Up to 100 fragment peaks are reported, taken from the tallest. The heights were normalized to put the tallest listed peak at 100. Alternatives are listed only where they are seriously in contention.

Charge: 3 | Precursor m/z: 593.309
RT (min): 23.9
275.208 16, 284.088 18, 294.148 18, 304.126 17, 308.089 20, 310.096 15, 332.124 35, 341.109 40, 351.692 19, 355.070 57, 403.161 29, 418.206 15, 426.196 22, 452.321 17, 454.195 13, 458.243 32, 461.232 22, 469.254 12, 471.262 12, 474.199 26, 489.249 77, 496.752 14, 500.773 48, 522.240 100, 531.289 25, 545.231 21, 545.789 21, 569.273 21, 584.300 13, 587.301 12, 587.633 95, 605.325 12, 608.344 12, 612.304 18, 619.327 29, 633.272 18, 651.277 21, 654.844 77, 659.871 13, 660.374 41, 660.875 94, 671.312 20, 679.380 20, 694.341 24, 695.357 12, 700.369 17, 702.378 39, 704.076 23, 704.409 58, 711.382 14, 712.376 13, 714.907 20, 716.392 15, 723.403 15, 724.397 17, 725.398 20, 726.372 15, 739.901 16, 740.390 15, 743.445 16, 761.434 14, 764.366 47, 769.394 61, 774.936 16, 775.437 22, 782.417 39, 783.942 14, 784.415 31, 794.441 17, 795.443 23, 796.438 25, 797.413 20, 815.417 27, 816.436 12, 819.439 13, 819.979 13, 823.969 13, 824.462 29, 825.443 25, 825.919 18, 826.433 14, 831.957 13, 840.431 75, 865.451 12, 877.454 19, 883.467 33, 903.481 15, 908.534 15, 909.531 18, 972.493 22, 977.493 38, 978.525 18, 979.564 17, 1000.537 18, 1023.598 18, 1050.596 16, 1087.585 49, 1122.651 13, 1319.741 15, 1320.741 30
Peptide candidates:
  EGYAAAKPIILEPMM[Oxidation]K	more likely than not, 75%
  EGYAAAKPIILEPM[Oxidation]MK	less likely, 15%
Protein match: Elongation factor G 1 (fusA1, Q1D9P5)
Organism: Myxococcus xanthus
Assignments under the best match: {"294.148": "y2+", "332.124": "b3-H2O+", "403.161": "b4-H2O+", "452.321": "int KPII", "458.243": "y4-CH4SO+", "474.199": "b5-H2O+", "522.240": "y4+", "531.289": "y14+++", "545.231": "b6-H2O+", "587.301": "prec-H2O+++", "587.633": "prec-NH3+++", "608.344": "y10++", "633.272": "y5-H2O+", "651.277": "y5+", "679.380": "y12++", "700.369": "y6-CH4SO+", "714.907": "y13++", "764.366": "y6+", "796.438": "y14++", "816.436": "y15-NH3++", "877.454": "y7+", "883.467": "b9-H2O+", "1087.585": "y9+"}

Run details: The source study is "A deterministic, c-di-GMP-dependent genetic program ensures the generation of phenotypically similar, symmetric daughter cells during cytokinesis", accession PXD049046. Sample source (organism): Myxococcus xanthus. Recorded for this sample: material: cells; treatment: biotin 100 µM and cephalexin 35 µg/ml; time: 4 h; medium: 1% CTT liquid medium; extract: streptavidin enrichment of biotinylated proteins, on-bead tryptic digest. Cleavage enzyme: trypsin. Instrument: Orbitrap Exploris 480; fragmentation: HCD.